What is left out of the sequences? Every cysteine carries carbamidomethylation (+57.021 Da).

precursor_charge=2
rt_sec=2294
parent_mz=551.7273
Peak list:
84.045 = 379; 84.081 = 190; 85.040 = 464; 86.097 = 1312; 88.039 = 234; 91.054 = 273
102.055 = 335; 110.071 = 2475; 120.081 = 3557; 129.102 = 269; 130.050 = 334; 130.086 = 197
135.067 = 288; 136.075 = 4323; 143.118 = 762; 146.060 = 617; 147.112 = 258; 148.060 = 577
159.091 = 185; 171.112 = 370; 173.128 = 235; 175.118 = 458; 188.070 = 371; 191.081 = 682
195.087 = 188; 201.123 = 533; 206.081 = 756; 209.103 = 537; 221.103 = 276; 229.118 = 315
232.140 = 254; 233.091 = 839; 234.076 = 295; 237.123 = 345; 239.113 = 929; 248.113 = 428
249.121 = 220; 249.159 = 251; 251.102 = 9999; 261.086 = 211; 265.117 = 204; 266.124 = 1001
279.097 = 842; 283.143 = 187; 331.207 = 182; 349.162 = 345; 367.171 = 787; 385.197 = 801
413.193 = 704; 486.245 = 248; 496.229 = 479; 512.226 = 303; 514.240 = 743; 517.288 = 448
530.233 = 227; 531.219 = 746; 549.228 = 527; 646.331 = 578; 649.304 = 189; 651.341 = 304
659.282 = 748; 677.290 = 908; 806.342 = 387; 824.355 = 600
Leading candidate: DYFGAHTYE
Reliability: fairly confident
Modified residues: none; Precursor mass error: -0.3 ppm; Explained intensity: 67%; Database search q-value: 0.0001; Source protein: 6-phosphogluconate dehydrogenase, decarboxylating (PGD, P52209); Order taken from the database: D1-Y2, G4-A5, H6-Y8
Peak labels:
immonium E-H2O	84.045
a1	88.039
immonium E	102.055
immonium H	110.071
immonium F	120.081
y1-H2O	130.050
immonium Y	136.075
y1	148.060
int AH	209.103
int HT-H2O	221.103
int TY-CO	237.123
int HT	239.113
a2	251.102
b2-H2O	261.086
int TY	265.117
int GAH	266.124
b2	279.097
int GAHT	367.171
int FGAH	413.193
y4-H2O	531.219
y4	549.228
y6-H2O	659.282
y6	677.290
y7-H2O	806.342
y7	824.355

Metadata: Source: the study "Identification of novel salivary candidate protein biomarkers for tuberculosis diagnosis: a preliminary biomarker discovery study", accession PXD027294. Origin (species): Homo sapiens. Sample details: material: saliva. The proteins had been digested by trypsin. Data were collected with HCD fragmentation on Q Exactive.